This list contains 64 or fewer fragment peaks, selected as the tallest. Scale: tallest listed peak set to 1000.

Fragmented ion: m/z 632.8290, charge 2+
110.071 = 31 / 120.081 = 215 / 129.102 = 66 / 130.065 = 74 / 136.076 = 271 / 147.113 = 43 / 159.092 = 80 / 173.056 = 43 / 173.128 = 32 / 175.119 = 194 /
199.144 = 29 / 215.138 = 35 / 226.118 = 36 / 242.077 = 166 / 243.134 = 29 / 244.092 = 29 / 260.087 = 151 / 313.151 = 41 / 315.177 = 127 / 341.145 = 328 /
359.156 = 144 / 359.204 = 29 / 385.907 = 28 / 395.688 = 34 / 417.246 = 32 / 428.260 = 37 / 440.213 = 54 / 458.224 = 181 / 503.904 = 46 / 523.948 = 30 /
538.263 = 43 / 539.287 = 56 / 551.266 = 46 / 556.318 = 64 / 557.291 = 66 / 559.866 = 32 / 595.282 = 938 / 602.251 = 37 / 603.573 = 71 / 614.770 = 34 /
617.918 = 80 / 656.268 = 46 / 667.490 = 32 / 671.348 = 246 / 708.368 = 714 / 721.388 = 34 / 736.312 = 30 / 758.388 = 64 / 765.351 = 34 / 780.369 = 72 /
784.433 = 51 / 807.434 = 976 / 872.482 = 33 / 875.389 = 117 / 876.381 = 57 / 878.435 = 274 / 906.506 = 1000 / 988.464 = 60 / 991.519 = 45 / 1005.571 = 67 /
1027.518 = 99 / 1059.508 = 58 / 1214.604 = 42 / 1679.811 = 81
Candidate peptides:
  DGSVVVLGFTDR, almost certain, 99%
Modifications: none
Monoisotopic mass: 1263.6459 Da
Explained intensity: 65%
Measured neutral mass: 1263.643 Da
Fragment ions: 175.119 -> y(1) | 538.263 -> y(4) | 595.282 -> y(5) | 708.368 -> y(6) | 807.434 -> y(7) | 906.506 -> y(8) | 1005.571 -> y(9) | 173.056 -> b(2) | 260.087 -> b(3) | 359.156 -> b(4) | 458.224 -> b(5) | 557.291 -> b(6) | 242.077 -> b(3)-H2O | 341.145 -> b(4)-H2O | 440.213 -> b(5)-H2O | 539.287 -> b(6)-H2O | 199.144 -> int. VV | 417.246 -> int. VLGF | 120.081 -> imm F

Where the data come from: Proteins were proteolysed with trypsin. Recorded on Orbitrap Fusion Lumos. Multiply charged fragments may be listed at their singly charged m/z, since the data were charge-deconvoluted.